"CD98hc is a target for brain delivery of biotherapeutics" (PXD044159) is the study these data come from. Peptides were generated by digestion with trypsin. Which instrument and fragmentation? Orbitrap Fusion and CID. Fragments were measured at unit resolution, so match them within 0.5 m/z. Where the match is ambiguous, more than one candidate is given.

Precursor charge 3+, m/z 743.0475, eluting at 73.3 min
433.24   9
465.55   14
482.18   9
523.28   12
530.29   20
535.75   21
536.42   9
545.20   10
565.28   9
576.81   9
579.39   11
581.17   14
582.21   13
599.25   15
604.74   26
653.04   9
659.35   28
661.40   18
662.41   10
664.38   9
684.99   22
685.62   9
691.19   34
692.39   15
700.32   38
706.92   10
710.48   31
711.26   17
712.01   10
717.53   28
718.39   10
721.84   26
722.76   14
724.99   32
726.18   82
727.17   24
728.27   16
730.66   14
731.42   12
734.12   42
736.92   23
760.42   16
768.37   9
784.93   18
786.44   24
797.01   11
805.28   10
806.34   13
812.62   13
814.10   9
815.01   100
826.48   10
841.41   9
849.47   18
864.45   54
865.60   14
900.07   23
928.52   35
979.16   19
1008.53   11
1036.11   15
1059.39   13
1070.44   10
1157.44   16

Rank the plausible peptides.
GVNTGAVGSYIYDRDPEGK(tmt)
Match confidence: 99%

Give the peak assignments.
ion	m/z
y12^2	815.01
y13^2	864.45
y15^2	928.52
y17^3	691.19
y4	659.35
y11^2	786.44
y14^2	900.07
y16^2	979.16
y9^2	661.40
b15^2	784.93
b7	599.25
y17^2	1036.11
y2	433.24

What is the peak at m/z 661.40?
m/z 661.40 = y9^2; the last 9 residues (IYDRDPEGK), charge 2+.

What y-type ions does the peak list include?
y2, y4, y9, y11, y12, y13, y14, y15, y16 and y17.

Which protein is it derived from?
Cysteine-rich protein 2 (CRIP2, P52943), residues 187 to 205.

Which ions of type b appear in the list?
b7 and b15.